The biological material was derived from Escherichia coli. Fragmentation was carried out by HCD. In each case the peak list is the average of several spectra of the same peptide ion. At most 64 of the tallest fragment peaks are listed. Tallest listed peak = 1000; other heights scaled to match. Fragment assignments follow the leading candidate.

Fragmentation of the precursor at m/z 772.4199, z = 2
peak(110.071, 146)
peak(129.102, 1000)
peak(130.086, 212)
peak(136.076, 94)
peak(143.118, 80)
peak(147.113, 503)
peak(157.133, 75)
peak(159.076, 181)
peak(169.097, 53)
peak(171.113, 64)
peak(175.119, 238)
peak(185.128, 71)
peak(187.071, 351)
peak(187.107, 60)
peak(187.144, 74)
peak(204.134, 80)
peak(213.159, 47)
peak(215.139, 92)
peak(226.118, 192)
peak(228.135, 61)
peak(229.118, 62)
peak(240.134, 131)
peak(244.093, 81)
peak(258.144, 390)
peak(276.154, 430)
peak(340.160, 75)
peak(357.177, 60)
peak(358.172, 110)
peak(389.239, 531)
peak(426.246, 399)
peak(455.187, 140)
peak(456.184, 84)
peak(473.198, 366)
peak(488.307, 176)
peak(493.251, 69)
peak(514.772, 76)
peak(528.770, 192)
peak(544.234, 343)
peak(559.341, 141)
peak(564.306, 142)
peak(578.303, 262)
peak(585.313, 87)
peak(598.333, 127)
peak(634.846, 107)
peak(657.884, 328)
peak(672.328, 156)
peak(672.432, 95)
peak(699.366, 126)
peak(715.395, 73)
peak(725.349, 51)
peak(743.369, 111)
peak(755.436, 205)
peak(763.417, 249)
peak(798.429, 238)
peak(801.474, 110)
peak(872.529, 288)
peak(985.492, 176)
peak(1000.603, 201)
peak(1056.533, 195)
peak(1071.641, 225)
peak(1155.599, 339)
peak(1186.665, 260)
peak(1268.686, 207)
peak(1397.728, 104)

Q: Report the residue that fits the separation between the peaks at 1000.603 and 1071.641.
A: For a gap of 71.038, the match is alanine (A), with residue mass 71.037.

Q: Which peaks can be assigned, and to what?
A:
129.102 y1-H2O+
130.086 y1-NH3+
143.118 int(AV-CO)
147.113 y1+
157.133 int(LA-CO)
159.076 int(DA-CO)
171.113 int(AV)
185.128 int(LA)
187.071 int(DA)
213.159 int(VL)
258.144 y2-H2O+
276.154 y2+
340.160 b4-H2O+
358.172 b4+
389.239 y3+
455.187 b5-H2O+
456.184 b5-H2O+ isotope
473.198 b5+
488.307 y4+
493.251 b10++
528.770 b11++
544.234 b6+
559.341 y5+
578.303 b12++
634.846 b13++
657.884 y12++
672.328 b7+
672.432 y6+
699.366 b14++
715.395 y13++
725.349 b8-H2O+
743.369 b8+
763.417 parent-H2O++
801.474 y7+
985.492 b10+
1000.603 y9+
1056.533 b11+
1071.641 y10+
1155.599 b12+
1186.665 y11+
1268.686 b13+
1397.728 b14+

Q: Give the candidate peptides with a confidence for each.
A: GGDKDAKAELAVLEK 99%